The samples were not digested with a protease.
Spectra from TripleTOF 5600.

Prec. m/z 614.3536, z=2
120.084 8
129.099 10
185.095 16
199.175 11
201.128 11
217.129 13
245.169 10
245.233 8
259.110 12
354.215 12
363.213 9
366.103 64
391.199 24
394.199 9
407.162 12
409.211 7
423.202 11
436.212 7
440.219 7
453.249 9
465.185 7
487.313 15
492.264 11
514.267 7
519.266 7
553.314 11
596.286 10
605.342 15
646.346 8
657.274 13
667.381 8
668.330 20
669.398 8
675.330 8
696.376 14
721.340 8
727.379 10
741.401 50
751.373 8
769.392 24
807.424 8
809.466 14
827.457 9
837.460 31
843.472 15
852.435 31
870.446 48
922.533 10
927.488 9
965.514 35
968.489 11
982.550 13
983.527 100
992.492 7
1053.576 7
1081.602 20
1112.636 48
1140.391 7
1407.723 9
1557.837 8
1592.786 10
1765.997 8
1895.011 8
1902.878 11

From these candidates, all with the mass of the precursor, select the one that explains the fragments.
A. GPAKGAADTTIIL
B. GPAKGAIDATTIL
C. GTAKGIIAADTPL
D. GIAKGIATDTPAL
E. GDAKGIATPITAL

Final answer: A, GPAKGAADTTIIL.

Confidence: near certain
Peak annotations:
| m/z | ion |
|---|---|
| 354.22 | b4 |
| 492.26 | b11(2+) |
| 553.31 | b7 |
| 605.34 | p-H2O(2+) |
| 668.33 | b8 |
| 741.40 | a9 |
| 751.37 | b9-H2O |
| 769.39 | b9 |
| 852.44 | b10-H2O |
| 870.45 | b10 |
| 965.51 | b11-H2O |
| 983.53 | b11 |